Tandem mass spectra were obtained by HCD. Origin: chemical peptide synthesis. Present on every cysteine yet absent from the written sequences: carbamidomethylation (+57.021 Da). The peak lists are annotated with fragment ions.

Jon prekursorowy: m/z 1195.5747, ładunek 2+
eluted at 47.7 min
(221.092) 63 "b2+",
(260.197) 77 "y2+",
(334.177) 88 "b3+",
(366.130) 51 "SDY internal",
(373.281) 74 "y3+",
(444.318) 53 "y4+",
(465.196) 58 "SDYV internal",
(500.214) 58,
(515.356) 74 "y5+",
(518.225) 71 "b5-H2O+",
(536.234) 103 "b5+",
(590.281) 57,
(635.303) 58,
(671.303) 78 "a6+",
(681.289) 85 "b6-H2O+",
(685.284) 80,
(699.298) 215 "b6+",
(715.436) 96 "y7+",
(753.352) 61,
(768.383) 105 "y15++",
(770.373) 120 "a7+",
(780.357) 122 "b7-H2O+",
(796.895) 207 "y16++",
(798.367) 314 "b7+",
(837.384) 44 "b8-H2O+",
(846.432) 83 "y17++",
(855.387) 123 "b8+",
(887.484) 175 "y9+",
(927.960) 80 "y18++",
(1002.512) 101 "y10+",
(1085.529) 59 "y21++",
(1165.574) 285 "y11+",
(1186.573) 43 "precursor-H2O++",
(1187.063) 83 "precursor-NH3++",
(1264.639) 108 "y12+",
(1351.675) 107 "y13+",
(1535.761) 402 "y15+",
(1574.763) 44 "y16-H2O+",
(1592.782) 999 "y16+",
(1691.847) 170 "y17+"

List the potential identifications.
GYLSDYVGPSSVYDGDAEAALLK, 99%

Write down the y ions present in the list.
y2, y3, y4, y5, y7, y9, y10, y11, y12, y13, y15, y16, y17, y18 and y21.

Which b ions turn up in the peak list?
b2, b3, b5, b6, b7 and b8.